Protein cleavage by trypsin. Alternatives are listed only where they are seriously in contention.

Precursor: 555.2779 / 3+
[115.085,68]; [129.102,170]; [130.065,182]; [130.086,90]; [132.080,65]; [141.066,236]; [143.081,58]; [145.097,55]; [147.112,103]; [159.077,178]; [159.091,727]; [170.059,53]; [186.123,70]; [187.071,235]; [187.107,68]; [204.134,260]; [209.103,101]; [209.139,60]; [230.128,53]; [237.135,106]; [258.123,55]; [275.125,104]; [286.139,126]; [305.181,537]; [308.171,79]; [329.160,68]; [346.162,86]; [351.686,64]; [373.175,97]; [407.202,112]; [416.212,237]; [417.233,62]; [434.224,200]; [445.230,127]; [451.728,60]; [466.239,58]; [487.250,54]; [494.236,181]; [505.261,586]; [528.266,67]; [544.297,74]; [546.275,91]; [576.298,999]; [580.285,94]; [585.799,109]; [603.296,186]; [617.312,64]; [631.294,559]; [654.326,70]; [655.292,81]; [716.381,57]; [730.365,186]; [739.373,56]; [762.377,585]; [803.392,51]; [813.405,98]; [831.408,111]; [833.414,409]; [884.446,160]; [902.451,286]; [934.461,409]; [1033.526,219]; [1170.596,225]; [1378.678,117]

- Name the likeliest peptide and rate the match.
  ADVAHHVTAWAAETGK [almost certain, 99%]

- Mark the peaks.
  115.085: internal AA-CO
129.102: y1-H2O
130.086: y1-NH3
143.081: internal AA
147.112: y1
159.077: a2
159.091: imm. W
186.123: y2-H2O
187.071: b2
187.107: y2-NH3
204.134: y2
209.103: y4-NH3++
209.139: internal HV-CO
230.128: internal AW-CO
237.135: internal HV
258.123: internal AW
275.125: internal HH
286.139: b3
305.181: y3
308.171: internal VAH
329.160: internal AWA
346.162: internal AHH
373.175: y7-NH3++
407.202: b8-H2O++
416.212: b8++
434.224: y4
445.230: internal VAHH
451.728: b9++
466.239: a5
487.250: y5-H2O
494.236: b5
505.261: y5
576.298: y6
580.285: b11++
585.799: y11++
603.296: a6
631.294: b6
654.326: y12++
730.365: b7
739.373: y14++
762.377: y7
813.405: b8-H2O
831.408: b8
833.414: y8
902.451: b9
934.461: y9
1033.526: y10
1170.596: y11
1378.678: y13

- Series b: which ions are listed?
  b2, b3, b5, b6, b7, b8, b9 and b11.